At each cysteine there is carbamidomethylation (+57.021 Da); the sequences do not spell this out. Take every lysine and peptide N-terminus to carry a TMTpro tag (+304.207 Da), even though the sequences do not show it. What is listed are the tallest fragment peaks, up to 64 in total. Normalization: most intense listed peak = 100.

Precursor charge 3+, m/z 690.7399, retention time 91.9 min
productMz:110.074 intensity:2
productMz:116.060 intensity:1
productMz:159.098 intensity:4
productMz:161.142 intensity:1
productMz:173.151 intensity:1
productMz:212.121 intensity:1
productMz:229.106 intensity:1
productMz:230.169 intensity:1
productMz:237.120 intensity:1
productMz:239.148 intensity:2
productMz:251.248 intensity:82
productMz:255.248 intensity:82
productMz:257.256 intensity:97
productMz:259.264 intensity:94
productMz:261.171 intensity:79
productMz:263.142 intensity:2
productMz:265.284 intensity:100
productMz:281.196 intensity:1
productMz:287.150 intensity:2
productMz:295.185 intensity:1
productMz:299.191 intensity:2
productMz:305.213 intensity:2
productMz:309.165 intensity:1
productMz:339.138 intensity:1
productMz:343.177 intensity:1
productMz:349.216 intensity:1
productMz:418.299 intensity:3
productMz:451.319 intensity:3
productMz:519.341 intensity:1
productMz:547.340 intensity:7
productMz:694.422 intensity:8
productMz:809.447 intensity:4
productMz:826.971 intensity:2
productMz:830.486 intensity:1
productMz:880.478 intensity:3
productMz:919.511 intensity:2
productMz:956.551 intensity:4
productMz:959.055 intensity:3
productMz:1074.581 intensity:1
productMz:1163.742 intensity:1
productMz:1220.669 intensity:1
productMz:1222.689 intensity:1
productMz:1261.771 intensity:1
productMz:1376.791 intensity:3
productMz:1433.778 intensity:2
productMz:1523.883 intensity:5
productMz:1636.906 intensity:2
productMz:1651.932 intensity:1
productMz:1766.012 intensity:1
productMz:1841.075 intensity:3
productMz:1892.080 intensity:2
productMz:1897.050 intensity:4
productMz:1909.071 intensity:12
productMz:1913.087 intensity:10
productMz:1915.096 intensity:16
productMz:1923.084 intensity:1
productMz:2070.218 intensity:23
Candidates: {"LEPNKADGWK": "90%"}
Molecular formula: C76[13C]21H155N17[15N]6O25
Calculated mass: 2069.2091 Da
Error: -5.4 ppm
Matched intensity: 9%
Bonds covered: 6 of 9
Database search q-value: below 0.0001
Measured neutral mass: 2069.198 Da
Order not shown by the fragments: P3-K5, G8-W9
What each peak is: y1 451.319, y3 694.422, y4 809.447, y5 880.478, y8 1523.883, y9++ 826.971, b1 418.299, b2 547.340, b6 1261.771, b7 1376.791, a2 519.341, p 2070.218, whole tag 305.213

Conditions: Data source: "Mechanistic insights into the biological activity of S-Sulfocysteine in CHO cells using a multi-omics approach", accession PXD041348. The biological material was derived from Cricetulus griseus. Sample conditions: run type: fraction series; strain: CHO-K1 GS; material: cells; extract: tryptic peptides, high pH reversed-phase fraction; fraction: fraction 3. Digestion was done with trypsin. MS/MS acquired on timsTOF Pro.